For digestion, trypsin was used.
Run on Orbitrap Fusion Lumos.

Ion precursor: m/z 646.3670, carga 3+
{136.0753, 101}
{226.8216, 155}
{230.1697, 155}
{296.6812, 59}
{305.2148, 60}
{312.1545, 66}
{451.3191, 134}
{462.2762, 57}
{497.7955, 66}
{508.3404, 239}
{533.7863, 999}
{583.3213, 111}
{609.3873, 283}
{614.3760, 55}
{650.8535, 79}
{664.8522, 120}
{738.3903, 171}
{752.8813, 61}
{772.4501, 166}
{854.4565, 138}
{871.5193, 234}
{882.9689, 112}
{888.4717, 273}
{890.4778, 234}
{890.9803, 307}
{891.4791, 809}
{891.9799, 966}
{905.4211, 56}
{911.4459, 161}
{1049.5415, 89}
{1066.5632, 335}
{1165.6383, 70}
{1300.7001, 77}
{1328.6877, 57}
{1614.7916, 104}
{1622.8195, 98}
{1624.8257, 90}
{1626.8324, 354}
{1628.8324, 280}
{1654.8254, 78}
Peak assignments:
451.3191,y1
508.3404,y2
609.3873,y3
772.4501,y4
871.5193,y5
296.6812,b2^2
1066.5632,b6
533.7863,b6^2
1165.6383,b7
583.3213,b7^2
1328.6877,b8
664.8522,b8^2
738.3903,b3-17
1049.5415,b6-17
1300.7001,a8
312.1545,int. PVD
136.0753,imm(Y)
305.2148,whole tag
Best hit: [TMTpro]-MRYPVDVYTGK[TMTpro], 99%
Molecular formula: C76[13C]14H143N17[15N]4O23S
Precursor error: +2.8 ppm
Matched intensity: 42%
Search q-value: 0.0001
Precursor neutral mass: 1936.079 Da